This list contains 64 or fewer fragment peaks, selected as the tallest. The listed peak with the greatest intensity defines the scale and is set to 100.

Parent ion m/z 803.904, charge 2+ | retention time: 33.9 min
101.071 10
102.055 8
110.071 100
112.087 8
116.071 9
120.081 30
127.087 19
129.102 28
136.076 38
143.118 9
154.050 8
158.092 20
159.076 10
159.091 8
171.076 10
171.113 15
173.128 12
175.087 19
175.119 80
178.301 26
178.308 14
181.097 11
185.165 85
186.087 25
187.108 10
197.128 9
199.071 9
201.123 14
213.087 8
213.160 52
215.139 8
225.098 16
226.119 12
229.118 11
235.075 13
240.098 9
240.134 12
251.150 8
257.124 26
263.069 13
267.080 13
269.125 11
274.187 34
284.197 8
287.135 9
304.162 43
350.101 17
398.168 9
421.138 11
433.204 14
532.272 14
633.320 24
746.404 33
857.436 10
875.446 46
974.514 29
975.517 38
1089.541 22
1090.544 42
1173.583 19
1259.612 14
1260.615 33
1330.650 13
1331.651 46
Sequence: LVASM(ox)DVELTVEER
Est. probability: 0.99
Mods: oxidation on M5; Theoretical neutral mass: 1605.7920 Da; Explained intensity: 40%; Bonds covered: 11 of 13; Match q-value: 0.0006; Measured neutral mass: 1605.793 Da; Order not fixed by the main ion series: L1-V2, S4-M5
Peaks accounted for:
Imm-E: 102.06
Imm-R-NH3: 112.09
y1-NH3: 158.09
y1: 175.12
a2: 185.17
b2: 213.16
b3: 284.20
y2-NH3: 287.14
y2: 304.16
int(SM(ox)D): 350.10
int(ASM(ox)D): 421.14
y3: 433.20
y4: 532.27
y5: 633.32
y6: 746.40
y7-H2O: 857.44
y7: 875.45
y8: 974.51
y9: 1089.54
y11-CH4SO: 1259.61
y12-CH4SO: 1330.65

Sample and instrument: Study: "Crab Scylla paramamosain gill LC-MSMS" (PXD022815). Biological source: Scylla paramamosain. The protease used was trypsin. Note that the data were acquired on Orbitrap Fusion Lumos with HCD fragmentation.